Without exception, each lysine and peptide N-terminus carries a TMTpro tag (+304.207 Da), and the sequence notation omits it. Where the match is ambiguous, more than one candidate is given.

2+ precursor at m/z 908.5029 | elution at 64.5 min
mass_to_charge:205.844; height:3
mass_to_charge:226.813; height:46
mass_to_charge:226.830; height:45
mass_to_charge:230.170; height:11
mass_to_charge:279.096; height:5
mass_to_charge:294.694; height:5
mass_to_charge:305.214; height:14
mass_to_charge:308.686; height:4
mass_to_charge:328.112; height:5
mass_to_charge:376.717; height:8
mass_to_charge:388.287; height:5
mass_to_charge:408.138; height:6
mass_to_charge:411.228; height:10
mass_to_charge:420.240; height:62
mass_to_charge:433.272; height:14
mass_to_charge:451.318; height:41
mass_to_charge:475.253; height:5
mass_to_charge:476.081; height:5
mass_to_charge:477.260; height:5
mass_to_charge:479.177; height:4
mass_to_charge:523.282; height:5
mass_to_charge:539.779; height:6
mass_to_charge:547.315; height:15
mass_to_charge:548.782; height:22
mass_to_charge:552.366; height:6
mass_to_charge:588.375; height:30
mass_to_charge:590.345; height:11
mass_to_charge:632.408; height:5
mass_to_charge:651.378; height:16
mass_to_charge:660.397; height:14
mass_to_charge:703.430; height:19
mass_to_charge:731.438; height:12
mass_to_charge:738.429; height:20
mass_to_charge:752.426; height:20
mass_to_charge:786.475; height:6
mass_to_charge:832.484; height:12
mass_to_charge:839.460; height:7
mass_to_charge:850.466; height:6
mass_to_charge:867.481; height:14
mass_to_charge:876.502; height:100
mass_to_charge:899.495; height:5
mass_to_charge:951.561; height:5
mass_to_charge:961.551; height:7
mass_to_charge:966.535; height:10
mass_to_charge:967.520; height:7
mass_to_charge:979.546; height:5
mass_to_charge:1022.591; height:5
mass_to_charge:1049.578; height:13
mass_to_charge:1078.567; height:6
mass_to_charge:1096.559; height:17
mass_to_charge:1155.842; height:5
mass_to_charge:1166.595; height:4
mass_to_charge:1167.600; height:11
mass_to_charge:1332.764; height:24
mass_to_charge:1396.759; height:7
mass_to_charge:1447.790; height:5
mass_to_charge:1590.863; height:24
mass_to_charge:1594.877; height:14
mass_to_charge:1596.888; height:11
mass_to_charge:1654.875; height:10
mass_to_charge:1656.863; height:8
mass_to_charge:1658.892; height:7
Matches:
1) N[+0.9840]GLLM[+15.9949]VEGETK 0.99
Modifications: deamidation on N1 and oxidation on M5 | Calculated monoisotopic mass: 1814.9945 Da | Precursor error: -1.8 ppm | Share of listed intensity explained: 47% | Backbone bonds with an ion: 9 of 10 | Protein match: Polyribonucleotide nucleotidyltransferase (pnp, Q6MMS2) | Position in protein: 181-191 | Protein's organism: Bdellovibrio bacteriovorus
Annotation: parent-CH4SO++ (876.502) | b1 (420.240) | y1 (451.318) | y10-CH4SO (1332.764) | y7-NH3++ (548.782) | y4 (738.429) | b4 (703.430) | y7-NH3 (1096.559) | intact tag (305.214) | y5 (867.481) | y7-CH4SO (1049.578) | b3 (590.345) | y6 (966.535) | y10 (1396.759) | b5 (850.466) | y2 (552.366) | b7 (1078.567) | parent-H2O++ (899.495) | b2 (477.260) | y6-NH3++ (475.253)

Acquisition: Proteins were subjected to digestion with trypsin. Data were collected on Orbitrap Fusion Lumos.